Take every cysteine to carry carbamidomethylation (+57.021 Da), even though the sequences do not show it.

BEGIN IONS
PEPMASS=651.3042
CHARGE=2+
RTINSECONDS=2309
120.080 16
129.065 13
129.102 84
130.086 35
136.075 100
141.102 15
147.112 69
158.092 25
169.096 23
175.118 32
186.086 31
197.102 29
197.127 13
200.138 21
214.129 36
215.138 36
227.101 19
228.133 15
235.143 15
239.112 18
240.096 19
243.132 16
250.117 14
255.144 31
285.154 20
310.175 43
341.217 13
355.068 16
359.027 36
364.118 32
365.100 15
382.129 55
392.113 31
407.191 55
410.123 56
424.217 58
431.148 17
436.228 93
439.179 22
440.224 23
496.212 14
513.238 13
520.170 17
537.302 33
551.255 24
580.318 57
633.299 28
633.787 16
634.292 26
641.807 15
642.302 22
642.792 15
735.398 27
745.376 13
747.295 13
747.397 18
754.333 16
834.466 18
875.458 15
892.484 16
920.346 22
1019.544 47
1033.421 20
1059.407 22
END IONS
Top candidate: QQEQNIINYK plus an aluminium ion in place of three protons (+23.958 Da), site not determined
ID confidence: 90%
Protein: Alpha-actinin-3 (Actn3, O88990); Protein positions: 686-695; Observed mass: 1300.594 Da
Annotated peaks: 147.112 is y1, 310.175 is y2, 424.217 is y3, 537.302 is y4, 892.484 is y7, 410.123 is b3, 129.102 is y1-H2O, 130.086 is y1-NH3, 407.191 is y3-NH3, 747.397 is y6-NH3, 875.458 is y7-NH3, 239.112 is b2-H2O, 240.096 is b2-NH3, 392.113 is b3-H2O, 520.170 is b4-H2O, 747.295 is b6-H2O, 382.129 is a3, 642.302 is p-H2O(2+), 642.792 is p-NH3(2+), 341.217 is internal NII, 136.075 is imm(Y)

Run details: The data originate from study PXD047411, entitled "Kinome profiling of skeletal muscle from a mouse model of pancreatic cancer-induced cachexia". Organism of origin: Mus musculus. Conditions of this sample: strain: C57BL/6J; material: quadriceps muscle; extract: multiplexed kinase inhibitor bead enrichment. Enzymatic digestion was performed using trypsin. Spectra were acquired by HCD fragmentation; the instrument was Q Exactive HF.